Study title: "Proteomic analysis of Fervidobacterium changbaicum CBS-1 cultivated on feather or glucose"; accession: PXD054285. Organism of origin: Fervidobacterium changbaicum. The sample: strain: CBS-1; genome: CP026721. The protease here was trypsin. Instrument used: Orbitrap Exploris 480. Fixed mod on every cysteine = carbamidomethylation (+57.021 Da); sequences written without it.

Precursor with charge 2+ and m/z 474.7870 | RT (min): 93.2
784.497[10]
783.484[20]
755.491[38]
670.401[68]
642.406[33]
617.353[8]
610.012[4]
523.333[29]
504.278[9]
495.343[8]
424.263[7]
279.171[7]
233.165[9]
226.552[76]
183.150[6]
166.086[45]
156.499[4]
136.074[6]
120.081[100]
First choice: RPLGVFLF
ID confidence: confident, 98%
Also possible: none
Calculated mass: 947.5593 Da
Share of listed intensity explained: 71%
Backbone bonds with an ion: 4 of 7
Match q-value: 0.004
Neutral mass: 947.559 Da
Peptide ends: one end was not made by the enzyme
Order taken from the database: R1-G4
Assignments:
784.497[10] "?"
783.484[20] "b7"
755.491[38] "a7"
670.401[68] "b6"
642.406[33] "a6"
617.353[8] "?"
610.012[4] "?"
523.333[29] "b5"
504.278[9] "?"
495.343[8] "?"
424.263[7] "b4"
279.171[7] "y2"
233.165[9] "?"
226.552[76] "?"
183.150[6] "?"
166.086[45] "y1"
156.499[4] "?"
136.074[6] "?"
120.081[100] "F immonium"